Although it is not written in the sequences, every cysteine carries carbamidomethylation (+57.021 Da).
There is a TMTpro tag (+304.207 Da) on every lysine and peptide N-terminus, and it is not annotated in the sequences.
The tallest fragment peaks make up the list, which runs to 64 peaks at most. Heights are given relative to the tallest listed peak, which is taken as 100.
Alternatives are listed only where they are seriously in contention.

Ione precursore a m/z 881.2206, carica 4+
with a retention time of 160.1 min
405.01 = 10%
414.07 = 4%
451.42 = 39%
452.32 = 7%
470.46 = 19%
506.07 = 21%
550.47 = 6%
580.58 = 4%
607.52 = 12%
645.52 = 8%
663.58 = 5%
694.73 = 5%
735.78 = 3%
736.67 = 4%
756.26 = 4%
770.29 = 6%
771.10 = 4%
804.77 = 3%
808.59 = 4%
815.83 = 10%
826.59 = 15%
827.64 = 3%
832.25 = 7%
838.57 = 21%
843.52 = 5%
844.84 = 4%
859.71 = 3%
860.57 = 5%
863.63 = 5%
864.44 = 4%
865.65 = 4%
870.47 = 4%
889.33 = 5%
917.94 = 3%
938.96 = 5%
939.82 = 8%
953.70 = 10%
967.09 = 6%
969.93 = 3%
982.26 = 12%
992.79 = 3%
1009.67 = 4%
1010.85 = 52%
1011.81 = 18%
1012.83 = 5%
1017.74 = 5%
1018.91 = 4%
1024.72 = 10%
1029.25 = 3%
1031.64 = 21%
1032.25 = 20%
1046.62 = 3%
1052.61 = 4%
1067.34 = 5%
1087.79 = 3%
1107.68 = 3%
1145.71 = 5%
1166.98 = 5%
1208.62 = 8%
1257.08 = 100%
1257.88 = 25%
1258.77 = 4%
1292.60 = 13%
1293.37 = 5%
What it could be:
1. GTVTYIAPPGNYDTSDVVLELEFEGVK | 90%
Modified residues: only the fixed ones | Formula: C148[13C]14H251N31[15N]4O51 | Error: +1.7 ppm | Protein match: V-type proton ATPase catalytic subunit A (ATP6V1A, P38606) | Location: 174-200 | Neutral mass: 3520.853 Da
Peak identities:
y1 451.42
y1 iso1 452.32
b6++ 470.46
b7++ 506.07
y2 550.47
y3 607.52
b4-H2O 645.52
b4 663.58
y4 736.67
b5-H2O 808.59
b5 826.59
y5-H2O 865.65
b7 1010.85
b7 iso1 1011.81
y20++ 1257.08
y21++ 1292.60

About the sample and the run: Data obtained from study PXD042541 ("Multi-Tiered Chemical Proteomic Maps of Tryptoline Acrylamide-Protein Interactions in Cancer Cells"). The sample originates from Homo sapiens. The study maps protein targets of stereochemically defined, alkyne-tagged tryptoline acrylamide electrophiles (stereoprobes) in human cancer cells. It combines protein-directed and cysteine-directed activity-based protein profiling of compound-treated cells. Each run appears to combine several compound treatments in one multiplexed sample. Recorded for this sample: strain: Ramos; material: cells. Proteins were digested with trypsin. The method of fragmentation was CID. Low-resolution MS/MS; allow 0.5 m/z on fragment masses.